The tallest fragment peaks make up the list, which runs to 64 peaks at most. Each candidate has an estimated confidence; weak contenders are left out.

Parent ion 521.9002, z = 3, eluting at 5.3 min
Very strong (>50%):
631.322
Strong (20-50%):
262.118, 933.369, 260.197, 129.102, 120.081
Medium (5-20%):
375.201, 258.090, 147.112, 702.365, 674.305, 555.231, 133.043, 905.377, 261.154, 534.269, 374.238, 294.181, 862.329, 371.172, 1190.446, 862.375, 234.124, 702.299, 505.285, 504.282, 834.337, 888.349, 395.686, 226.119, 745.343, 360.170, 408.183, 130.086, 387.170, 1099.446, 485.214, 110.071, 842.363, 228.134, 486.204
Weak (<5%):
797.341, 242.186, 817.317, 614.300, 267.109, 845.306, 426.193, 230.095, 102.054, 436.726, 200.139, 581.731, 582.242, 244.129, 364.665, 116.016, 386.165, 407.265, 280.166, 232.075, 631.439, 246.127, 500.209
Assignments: y1 = 147.112, y2 = 261.154, y3 = 374.238, y4 = 534.269, y5 = 631.322, y6 = 702.365, b3 = 426.193, b4 = 555.231, b5 = 702.299, b6 = 862.329, b7 = 933.369, b9 = 1190.446, y1-18 = 129.102, y1-17 = 130.086, y2-17 = 244.129, y5-17 = 614.300, b3-18 = 408.183, b6-17 = 845.306, a1 = 133.043, a5 = 674.305, a6 = 834.337, a7 = 905.377, internal IN-28 = 200.139, internal IN = 228.134, internal PC(+57.02)-28 = 230.095, internal C(+57.02)A = 232.075, internal PC(+57.02) = 258.090, internal HE = 267.109, internal PC(+57.02)I = 371.172, internal PC(+57.02)IN = 485.214, immonium E = 102.054, immonium H = 110.071, immonium F = 120.081
Sequence: C(+57.02)KHEFC(+57.02)APC(+57.02)INK
ID confidence: 0.99
Modifications: carbamidomethylation on C1, carbamidomethylation on C6 and carbamidomethylation on C9
Elemental formula: C65H102N20O19S3
Cleavages seen: 9 of 11

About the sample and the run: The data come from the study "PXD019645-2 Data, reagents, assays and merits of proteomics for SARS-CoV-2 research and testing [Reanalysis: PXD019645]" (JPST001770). Proteins were digested with trypsin. Tandem mass spectra were obtained on Orbitrap Fusion Lumos.